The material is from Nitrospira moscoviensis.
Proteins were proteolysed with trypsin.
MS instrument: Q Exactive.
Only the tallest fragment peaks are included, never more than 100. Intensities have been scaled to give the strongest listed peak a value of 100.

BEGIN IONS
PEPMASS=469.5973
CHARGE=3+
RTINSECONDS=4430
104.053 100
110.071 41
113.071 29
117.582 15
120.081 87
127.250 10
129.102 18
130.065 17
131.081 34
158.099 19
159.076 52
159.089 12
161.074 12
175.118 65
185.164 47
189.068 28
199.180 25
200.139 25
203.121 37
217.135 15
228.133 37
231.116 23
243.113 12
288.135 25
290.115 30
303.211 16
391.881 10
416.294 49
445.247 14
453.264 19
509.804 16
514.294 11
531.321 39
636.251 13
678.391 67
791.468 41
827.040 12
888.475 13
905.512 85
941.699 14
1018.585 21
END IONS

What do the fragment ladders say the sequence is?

The precursor's neutral mass is 1405.770 Da, given m/z 469.5973 and charge 3+.

Take water plus a proton (19.018) as the start and read the y series from the C-terminus:
y1 175.118: +156.100 = R
y2 303.211: +128.093 = K
y3 416.294: +113.083 = L/I
y4 531.321: +115.027 = D
y5 678.391: +147.070 = F
y6 791.468: +113.077 = L/I
y7 905.512: +114.044 = N
y8 1018.585: +113.073 = L/I
From: last y ion; to: whole peptide (MH+); difference: 388.19 = a gap that this step does not resolve

b-ion series, N-terminus onward, starting at 1.007 (a proton):
b2 159.076: +158.069 = maybe A + S, or G + T; order not shown
b3 290.115: +131.039 = M

Across the two ladders, b 290.115 to the complement of y 1018.585: 99.08 = V

These singly charged ions give only part of the sequence: <gap 158.069>MVLNLFDLKR. Each L may be isoleucine.

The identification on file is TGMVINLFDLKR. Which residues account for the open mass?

TG weighs 158.069, for the gap of 158.069.
Whole peptide: calculated 1405.775 Da, measured 1405.770.

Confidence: secure
Peaks accounted for:
104.053,immonium M
120.081,immonium F
131.081,a2
159.076,b2
161.074,int. GM-CO
175.118,y1
189.068,int. GM
200.139,y3-NH3++
203.121,int. MV-CO
228.133,int. IN
231.116,int. MV
288.135,int. GMV
290.115,b3
303.211,y2
416.294,y3
453.264,y7++
509.804,y8++
514.294,y4-NH3
531.321,y4
678.391,y5
791.468,y6
888.475,y7-NH3
905.512,y7
1018.585,y8